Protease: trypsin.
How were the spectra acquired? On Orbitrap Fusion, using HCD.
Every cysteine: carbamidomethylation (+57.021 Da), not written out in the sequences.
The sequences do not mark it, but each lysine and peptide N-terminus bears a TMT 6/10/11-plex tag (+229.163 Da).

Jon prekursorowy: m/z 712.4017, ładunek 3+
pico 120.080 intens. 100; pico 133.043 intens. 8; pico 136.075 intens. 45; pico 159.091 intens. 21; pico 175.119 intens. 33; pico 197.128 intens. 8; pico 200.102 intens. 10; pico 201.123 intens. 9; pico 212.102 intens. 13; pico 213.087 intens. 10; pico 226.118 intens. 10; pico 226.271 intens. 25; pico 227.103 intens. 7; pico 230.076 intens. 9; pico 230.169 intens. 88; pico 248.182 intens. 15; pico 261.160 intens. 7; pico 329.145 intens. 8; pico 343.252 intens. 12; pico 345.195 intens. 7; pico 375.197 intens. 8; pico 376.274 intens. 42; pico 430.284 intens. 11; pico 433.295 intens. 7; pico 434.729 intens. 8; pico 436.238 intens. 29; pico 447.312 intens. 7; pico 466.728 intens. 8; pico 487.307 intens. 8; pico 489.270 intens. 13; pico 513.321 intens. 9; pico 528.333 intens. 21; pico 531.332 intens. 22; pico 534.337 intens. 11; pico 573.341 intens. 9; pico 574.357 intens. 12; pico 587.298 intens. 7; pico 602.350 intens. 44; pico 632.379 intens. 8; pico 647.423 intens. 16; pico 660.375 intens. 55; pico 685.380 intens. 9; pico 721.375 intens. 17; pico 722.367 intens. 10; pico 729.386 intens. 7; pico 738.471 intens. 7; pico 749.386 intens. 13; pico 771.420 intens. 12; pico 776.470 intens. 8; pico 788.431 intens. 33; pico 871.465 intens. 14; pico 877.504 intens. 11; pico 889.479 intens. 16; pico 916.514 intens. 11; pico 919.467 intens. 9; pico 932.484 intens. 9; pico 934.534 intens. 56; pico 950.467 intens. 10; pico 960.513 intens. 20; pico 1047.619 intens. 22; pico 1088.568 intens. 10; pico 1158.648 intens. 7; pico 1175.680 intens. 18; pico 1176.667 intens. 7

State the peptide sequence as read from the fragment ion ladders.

Since the precursor at m/z 712.4017 has charge 3+, its neutral mass is 2134.183 Da.

y ions in order from the C-terminus, measured from water plus a proton (19.018):
y1 175.119: +156.101 = R
y(n) 534.337: +359.218 = a gap that this step does not resolve
y(n) 647.423: +113.086 = L/I
y(n) 776.470: +129.047 = E
y(n) 877.504: +101.034 = T
y(n) 934.534: +57.030 = G
y(n) 1047.619: +113.085 = L/I
y(n) 1175.680: +128.061 = Q
End of the y ladder to MH+: 959.51 = a gap that this step does not resolve

b series (read from the N-terminus; start 1.007, a proton):
b1 343.252: +342.245 = L/I with the terminal +229.16
b2 430.284: +87.032 = S
b3 531.332: +101.048 = T
b4 660.375: +129.043 = E
b5 788.431: +128.056 = Q
b6 889.479: +101.048 = T
b7 960.513: +71.034 = A
b8 1088.568: +128.055 = Q

What the steps support is LSTEQTAQLGTEL<gap 359.218>R; they leave the rest open. I and L are not distinguished.

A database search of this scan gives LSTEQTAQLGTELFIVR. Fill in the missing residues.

FIV weighs 359.221, for the gap of 359.218.
Peptide mass: 2134.184 Da (calculated).

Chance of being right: 0.99
Annotation:
immonium F: 120.080
y1: 175.119
int AQ: 200.102
whole tag: 230.169
int LF: 261.160
b1: 343.252
b2: 430.284
b3-18: 513.321
b3: 531.332
y4: 534.337
a4: 632.379
y5: 647.423
b4: 660.375
y6: 776.470
b5: 788.431
b6-18: 871.465
y7: 877.504
b6: 889.479
y8-18: 916.514
y8: 934.534
b7: 960.513
y9: 1047.619
b8: 1088.568
y10-17: 1158.648
y10: 1175.680